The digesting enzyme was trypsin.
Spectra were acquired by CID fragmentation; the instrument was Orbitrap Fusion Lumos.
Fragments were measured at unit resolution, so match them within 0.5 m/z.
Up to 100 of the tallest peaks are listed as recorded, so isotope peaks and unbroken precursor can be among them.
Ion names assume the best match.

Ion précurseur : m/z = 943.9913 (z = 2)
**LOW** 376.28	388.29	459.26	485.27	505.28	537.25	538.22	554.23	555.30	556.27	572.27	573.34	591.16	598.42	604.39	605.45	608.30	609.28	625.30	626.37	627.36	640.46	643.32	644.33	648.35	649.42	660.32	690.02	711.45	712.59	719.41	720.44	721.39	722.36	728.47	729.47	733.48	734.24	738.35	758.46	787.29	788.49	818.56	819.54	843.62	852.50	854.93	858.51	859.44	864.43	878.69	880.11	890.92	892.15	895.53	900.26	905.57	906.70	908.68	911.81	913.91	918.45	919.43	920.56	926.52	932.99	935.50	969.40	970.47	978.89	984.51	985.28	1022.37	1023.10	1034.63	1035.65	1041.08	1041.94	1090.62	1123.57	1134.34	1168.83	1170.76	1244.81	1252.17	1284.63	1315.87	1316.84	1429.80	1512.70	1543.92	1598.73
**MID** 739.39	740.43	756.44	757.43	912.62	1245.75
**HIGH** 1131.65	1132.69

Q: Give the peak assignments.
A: {"555.30": "b5-NH3", "572.27": "b5", "573.34": "b5 M+1", "604.39": "y3", "605.45": "y3 M+1", "626.37": "b6-NH3", "627.36": "b6-NH3 M+1", "643.32": "b6", "728.47": "a7", "738.35": "b7-H2O", "739.39": "b7-NH3", "756.44": "b7", "1131.65": "y8", "1244.81": "y9", "1315.87": "y10"}

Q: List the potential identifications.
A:
#1 SPC[Carbamidomethyl]NLAIPSEVDVEK[TMT6plex] [0.99]

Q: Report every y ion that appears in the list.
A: y3, y8, y9 and y10.

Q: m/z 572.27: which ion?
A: The peak at m/z 572.27 belongs to b5, i.e. the first 5 residues (SPCNL), charge 1+.

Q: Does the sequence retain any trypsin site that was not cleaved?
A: There are none.